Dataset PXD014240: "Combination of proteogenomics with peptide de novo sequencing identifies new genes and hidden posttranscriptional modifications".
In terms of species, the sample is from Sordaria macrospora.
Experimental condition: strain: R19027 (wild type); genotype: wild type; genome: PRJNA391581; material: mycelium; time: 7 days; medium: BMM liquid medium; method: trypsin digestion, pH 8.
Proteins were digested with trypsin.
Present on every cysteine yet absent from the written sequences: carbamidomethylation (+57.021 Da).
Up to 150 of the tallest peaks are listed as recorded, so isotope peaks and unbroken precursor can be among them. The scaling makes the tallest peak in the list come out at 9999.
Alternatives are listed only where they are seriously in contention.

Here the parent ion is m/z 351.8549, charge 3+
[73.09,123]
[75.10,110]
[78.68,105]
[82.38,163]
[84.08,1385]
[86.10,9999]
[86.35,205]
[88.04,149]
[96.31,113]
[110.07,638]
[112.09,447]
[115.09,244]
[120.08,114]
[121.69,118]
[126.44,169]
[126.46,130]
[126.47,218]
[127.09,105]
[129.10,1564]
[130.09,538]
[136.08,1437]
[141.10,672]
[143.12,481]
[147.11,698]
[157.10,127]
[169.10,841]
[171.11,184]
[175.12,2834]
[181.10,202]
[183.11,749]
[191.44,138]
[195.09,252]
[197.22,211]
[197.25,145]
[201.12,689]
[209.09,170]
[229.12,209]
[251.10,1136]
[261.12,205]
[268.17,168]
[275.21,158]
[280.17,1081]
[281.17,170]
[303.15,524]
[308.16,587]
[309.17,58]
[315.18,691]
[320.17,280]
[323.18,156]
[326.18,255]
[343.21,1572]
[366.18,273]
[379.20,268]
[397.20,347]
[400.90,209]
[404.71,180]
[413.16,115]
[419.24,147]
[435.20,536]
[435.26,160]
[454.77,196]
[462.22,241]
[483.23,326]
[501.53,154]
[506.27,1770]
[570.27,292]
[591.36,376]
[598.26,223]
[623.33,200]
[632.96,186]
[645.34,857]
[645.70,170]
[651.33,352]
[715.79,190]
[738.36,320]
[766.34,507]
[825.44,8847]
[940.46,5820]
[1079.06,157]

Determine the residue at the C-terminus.
Arginine, written R.

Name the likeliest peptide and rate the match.
LDYRYPAR
Estimated confidence: 0.98

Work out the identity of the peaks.
86.10  imm(L/I)
825.44  y6
940.46  y7
175.12  y1
506.27  y4
343.21  y3
136.08  imm(Y)
645.34  y5-17
169.10  PA internal
201.12  a2
141.10  PA-28 internal
435.20  DYR internal
112.09  imm(R-17)
320.17  YR internal
326.18  y3-17
462.22  y7-17(2+)
598.26  DYRY internal
229.12  b2
261.12  YP internal
404.71  b6(2+)
323.18  y5-17(2+)
88.04  imm(D)

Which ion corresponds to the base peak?
The ion observed at m/z 86.10 is imm(L/I). It represents the immonium ion of leucine or isoleucine.